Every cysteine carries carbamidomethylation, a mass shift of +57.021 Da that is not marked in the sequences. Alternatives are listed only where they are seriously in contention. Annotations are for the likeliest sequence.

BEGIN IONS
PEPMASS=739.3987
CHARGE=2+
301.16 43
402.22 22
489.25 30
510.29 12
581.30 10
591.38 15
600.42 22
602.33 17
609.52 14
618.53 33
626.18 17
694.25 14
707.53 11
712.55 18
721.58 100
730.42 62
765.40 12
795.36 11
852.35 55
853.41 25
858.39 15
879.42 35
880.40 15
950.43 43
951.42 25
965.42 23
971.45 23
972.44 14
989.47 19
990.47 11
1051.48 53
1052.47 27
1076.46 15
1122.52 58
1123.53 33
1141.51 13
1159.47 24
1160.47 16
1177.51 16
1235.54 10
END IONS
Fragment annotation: 301.16 is y3 +PGK, 402.22 is y4 +T, 489.25 is y5 +S, 602.33 is y6 +I, 765.40 is y7 +Y, 879.42 is y8 +N, 950.43 is y9 +A, 1051.48 is y10 +T, 1122.52 is y11 +A, 1235.54 is y12 +I, 618.53 is y12^2, 989.47 is b9, 1076.46 is b10 +S, 1177.51 is b11 +T, 510.29 is b5-H2O, 581.30 is b6-H2O, 858.39 is b8-H2O, 971.45 is b9-H2O, 1159.47 is b11-H2O, 730.42 is precursor-H2O^2, 880.40 is y8+i, 951.42 is y9+i, 990.47 is b9+i, 1052.47 is y10+i, 1123.53 is y11+i, 1160.47 is b11-H2O+i
Hits:
* ELIATANYISTPGK: 99%
Chemical formula: C66H108N16O22 | Calculated monoisotopic mass: 1476.7824 Da | Precursor error: +0.3 ppm | Explained intensity: 66% | Cleavages seen: 10 of 13 | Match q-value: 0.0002 | Protein match: Fructose-bisphosphate aldolase (KP509_13G046200, A0A8T2TD91) | Stretches of unproven order: E1-L2, P12-K14

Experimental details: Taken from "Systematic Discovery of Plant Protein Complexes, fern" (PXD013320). Taxon: Ceratopteris richardii. The protease used was trypsin. The experiment used Orbitrap Fusion as its mass spectrometer. Expect fragment mass errors of up to 0.5 m/z.